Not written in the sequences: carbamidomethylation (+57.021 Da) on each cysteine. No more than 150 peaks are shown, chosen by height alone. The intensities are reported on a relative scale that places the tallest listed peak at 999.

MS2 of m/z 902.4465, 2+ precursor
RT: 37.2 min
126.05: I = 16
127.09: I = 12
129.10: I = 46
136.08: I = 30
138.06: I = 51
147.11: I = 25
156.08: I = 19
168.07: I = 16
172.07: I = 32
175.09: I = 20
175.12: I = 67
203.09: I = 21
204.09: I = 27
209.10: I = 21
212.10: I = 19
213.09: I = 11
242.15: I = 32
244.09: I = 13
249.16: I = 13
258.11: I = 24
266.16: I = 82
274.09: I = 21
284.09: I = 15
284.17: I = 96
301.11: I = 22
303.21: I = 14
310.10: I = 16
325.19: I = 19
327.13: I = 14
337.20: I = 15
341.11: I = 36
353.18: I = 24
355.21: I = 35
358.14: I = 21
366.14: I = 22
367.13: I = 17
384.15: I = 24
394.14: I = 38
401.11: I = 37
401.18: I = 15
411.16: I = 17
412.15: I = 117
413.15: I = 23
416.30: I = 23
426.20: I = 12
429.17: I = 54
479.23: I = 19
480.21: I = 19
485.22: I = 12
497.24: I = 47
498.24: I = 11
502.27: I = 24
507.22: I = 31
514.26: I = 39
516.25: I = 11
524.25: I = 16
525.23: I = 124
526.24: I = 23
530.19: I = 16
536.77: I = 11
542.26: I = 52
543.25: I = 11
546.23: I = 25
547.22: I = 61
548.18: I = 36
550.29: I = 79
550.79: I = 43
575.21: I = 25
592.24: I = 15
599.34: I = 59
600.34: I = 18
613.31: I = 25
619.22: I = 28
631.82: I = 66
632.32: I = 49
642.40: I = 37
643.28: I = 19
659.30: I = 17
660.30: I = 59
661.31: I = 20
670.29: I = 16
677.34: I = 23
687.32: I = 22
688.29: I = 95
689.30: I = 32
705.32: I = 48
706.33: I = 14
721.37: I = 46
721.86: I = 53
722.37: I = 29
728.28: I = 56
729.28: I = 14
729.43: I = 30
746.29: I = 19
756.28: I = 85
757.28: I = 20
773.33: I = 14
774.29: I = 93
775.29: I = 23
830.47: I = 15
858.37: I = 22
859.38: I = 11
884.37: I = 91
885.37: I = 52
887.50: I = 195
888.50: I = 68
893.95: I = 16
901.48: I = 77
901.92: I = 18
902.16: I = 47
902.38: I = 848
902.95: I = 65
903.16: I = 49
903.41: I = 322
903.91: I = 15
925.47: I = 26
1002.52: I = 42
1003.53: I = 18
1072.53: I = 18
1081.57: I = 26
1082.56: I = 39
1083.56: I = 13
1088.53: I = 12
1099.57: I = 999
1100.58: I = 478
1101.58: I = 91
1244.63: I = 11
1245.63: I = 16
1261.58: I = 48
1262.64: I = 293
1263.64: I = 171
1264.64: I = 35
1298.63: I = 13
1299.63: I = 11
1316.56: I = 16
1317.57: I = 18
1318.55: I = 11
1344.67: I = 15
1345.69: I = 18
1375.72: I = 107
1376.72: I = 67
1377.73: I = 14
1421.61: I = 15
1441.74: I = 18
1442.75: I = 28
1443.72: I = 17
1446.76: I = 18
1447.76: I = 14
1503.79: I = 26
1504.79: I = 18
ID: GNEGALYPDGTSPELKR [98%]
Formula: C77H122N22O28
Monoisotopic mass: 1802.8799 Da
Intensity explained: 52%
Bond coverage: 14 of 16
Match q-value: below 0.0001
Source protein: Hephaestin (cp, A0A8C4EIT7)
Measured neutral mass: 1802.878 Da
Ions assigned: 136.08 imm. Y, 172.07 b2, 175.12 y1, 213.09 int. PD, 242.15 int. GAL, 244.09 int. NE, 258.11 int. EGA, 284.09 b3-17, 301.11 b3, 303.21 y2, 341.11 b4-17, 358.14 b4, 401.18 a5, 411.16 b5-18, 412.15 b5-17, 413.15 b5-17 M+1, 416.30 y3, 429.17 b5, 514.26 a6, 524.25 b6-18, 525.23 b6-17, 526.24 b6-17 M+1, 542.26 b6, 550.29 y10(2+), 550.79 y10(2+) M+1, 631.82 y11(2+), 632.32 y11(2+) M+1, 642.40 y5, 688.29 b7-17, 689.30 b7-17 M+1, 705.32 b7, 706.33 b7 M+1, 729.43 y6, 830.47 y7, 887.50 y8, 888.50 y8 M+1, 1002.52 y9, 1003.53 y9 M+1, 1081.57 y10-18, 1082.56 y10-17, 1083.56 y10-17 M+1, 1099.57 y10, 1100.58 y10 M+1, 1101.58 y10 M+2, 1244.63 y11-18, 1245.63 y11-18 M+1, 1262.64 y11, 1263.64 y11 M+1, 1264.64 y11 M+2, 1375.72 y12, 1376.72 y12 M+1, 1377.73 y12 M+2, 1446.76 y13, 1447.76 y13 M+1, 1503.79 y14, 1504.79 y14 M+1

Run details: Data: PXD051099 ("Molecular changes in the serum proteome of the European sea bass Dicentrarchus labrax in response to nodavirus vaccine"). Sample origin: Dicentrarchus labrax. Serum proteins run briefly into SDS-PAGE, excised as a single band, trypsin digested; peptides separated by reverse-phase nanoLC (Vanquish Neo) and analysed label-free on an Orbitrap Exploris 480. The digesting enzyme was trypsin. Measurements were performed with Orbitrap Exploris 480 as the instrument.